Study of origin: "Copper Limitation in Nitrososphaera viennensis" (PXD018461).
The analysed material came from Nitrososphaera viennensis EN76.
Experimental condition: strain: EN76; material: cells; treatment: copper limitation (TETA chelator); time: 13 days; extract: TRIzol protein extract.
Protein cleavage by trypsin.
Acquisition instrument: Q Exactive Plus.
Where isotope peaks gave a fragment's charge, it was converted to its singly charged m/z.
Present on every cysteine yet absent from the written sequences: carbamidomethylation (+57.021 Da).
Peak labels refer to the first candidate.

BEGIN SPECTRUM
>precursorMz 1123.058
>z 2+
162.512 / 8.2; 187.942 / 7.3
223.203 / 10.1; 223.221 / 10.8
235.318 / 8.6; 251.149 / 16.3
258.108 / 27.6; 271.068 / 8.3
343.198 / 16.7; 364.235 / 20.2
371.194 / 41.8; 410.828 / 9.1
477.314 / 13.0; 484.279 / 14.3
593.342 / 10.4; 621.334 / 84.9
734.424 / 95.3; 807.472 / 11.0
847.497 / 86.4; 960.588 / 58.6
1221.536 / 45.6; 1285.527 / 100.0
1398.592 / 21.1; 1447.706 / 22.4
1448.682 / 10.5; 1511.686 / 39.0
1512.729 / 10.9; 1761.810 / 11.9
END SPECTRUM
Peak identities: 251.149 (IH internal), 258.108 (b3), 343.198 (a4), 364.235 (IIH internal), 371.194 (b4), 477.314 (IIHI internal), 484.279 (b5), 593.342 (a6), 621.334 (b6), 734.424 (b7), 847.497 (b8), 960.588 (b9), 1285.527 (y10), 1398.592 (y11), 1511.686 (y12), 1761.810 (y14)
Peptide: AADIIHILIPDM[Oxidation]EQEETYK [90%]
Theoretical neutral mass: 2244.0984 Da; Matched intensity: 80%; Bond coverage: 7 of 18; Organism: Nitrososphaera viennensis; Neutral mass: 2244.101 Da